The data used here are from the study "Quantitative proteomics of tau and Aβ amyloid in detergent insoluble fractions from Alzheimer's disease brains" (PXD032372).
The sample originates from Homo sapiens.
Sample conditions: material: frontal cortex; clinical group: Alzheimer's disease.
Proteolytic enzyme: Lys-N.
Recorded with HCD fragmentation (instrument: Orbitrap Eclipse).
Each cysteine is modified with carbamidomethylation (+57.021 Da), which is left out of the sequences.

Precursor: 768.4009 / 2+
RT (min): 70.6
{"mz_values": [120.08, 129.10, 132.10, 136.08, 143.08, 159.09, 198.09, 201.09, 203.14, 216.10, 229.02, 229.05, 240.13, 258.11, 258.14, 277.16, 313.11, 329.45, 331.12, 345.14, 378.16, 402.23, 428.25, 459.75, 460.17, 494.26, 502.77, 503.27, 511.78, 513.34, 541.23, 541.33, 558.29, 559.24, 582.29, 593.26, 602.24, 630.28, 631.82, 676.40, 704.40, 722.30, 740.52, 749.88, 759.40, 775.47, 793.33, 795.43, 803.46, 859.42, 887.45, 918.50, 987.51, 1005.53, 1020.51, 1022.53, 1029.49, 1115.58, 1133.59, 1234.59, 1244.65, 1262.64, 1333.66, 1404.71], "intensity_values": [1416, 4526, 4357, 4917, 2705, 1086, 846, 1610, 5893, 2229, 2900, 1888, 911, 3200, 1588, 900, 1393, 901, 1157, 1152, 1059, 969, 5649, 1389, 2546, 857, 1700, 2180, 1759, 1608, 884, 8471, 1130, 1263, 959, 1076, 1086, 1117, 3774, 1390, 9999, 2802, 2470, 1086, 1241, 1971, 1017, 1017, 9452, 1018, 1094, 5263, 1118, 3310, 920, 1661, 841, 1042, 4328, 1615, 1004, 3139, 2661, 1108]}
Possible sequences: {"KEAVLYVDSQEAAL": "high, 99%"}
Mods: none
Theoretical neutral mass: 1534.7879 Da
Error: -0.4 ppm
Matched intensity: 72%
Bond coverage: 11 of 13
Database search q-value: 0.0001
Source protein: Ketimine reductase mu-crystallin (CRYM, Q14894)
Location: 242-255
Taxon: Homo sapiens
Stretches of unproven order: K1-E2, A3-V4
Assigned peaks: y1 (132.10), y2 (203.14), b2 (258.14), b4 (428.25), b5 (541.33), b6 (704.40), b7 (803.46), b7^2 (402.23), b8 (918.50), b8^2 (459.75), b9 (1005.53), b9^2 (503.27), b10 (1133.59), b11 (1262.64), b11^2 (631.82), b12 (1333.66), b13 (1404.71), b2-18 (240.13), b9-18 (987.51), b9-18^2 (494.26), b10-18 (1115.58), b10-18^2 (558.29), a5 (513.34), a6 (676.40), a7 (775.47), p-18^2 (759.40), int(AA) (143.08), int(SQ-18) (198.09), int(EA) (201.09), int(SQ) (216.10), int(QE) (258.11), int(LY) (277.16), int(DSQ-18) (313.11), int(DSQ) (331.12), int(DSQE) (460.17), Y immonium (136.08)